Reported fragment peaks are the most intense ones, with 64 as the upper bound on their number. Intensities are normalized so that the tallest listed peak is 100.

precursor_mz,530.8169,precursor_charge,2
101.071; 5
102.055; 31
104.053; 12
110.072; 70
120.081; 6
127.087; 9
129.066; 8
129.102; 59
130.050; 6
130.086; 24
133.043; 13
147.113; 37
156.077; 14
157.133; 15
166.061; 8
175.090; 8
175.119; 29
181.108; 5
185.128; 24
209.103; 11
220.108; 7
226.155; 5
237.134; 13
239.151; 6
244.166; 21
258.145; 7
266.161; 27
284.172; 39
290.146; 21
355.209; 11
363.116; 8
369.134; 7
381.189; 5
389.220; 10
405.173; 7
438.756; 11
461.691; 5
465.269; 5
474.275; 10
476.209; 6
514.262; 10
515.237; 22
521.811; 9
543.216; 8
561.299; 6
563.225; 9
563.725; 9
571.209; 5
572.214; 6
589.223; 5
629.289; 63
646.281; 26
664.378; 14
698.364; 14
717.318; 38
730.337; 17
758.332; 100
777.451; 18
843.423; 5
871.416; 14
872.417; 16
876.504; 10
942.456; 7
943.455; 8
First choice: LAVSH[Carbamidomethyl]VIHK
P(correct): 0.70
Runners-up: something unlisted (confidence 0.30)
Precursor neutral mass: 1059.619 Da
Assigned peaks: y1 (147.11) | y2 (284.17) | y6²⁺ (389.22) | y7 (876.50) | y7²⁺ (438.76) | y8²⁺ (474.28) | b2 (185.13) | b6 (664.38) | y1-H2O (129.10) | y1-NH3 (130.09) | y2-H2O (266.16) | y8-H2O²⁺ (465.27) | a2 (157.13) | p-H2O²⁺ (521.81) | AVS internal (258.15) | VSH[Carbamidomethyl] internal (381.19) | immonium H (110.07)

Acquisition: Enzyme used for proteolysis: trypsin. MS instrument: Q Exactive HF-X.